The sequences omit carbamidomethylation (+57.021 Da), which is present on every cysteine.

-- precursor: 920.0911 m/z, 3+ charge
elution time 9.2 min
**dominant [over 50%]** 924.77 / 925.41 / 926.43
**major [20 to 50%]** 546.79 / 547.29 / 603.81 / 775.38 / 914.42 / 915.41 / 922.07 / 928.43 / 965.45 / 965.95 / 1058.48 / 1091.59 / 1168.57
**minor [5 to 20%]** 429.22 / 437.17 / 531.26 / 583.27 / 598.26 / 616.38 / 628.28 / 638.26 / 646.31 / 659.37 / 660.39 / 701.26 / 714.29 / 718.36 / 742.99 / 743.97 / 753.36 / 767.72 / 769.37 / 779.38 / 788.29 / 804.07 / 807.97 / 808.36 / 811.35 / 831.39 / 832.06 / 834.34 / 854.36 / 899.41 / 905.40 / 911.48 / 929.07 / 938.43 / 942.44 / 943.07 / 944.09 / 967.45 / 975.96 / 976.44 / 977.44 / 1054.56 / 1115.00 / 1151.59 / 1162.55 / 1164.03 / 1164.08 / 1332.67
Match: IGTCVNYPFYNNSDPTYNSILQR plus a sodium ion in place of a proton (+21.982 Da), site not determined (uncertain)
Fragment matches: 531.26 is b5, 616.38 is y5, 628.28 is b6-NH3, 808.36 is b7, 905.40 is b8, 914.42 is parent-NH3^3, 967.45 is y16-NH3^2, 975.96 is y16^2, 1091.59 is y9, 1164.03 is y19^2

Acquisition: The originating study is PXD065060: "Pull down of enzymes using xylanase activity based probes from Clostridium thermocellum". Sample species: Acetivibrio thermocellus DSM 2360. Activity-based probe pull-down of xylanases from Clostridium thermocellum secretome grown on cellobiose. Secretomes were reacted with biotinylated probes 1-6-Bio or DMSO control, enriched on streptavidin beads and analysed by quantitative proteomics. Conditions of this sample: strain: DSM 2360; material: secretome; medium: MTC medium with cellobiose. Protease for the digest: trypsin. Measured on timsTOF HT.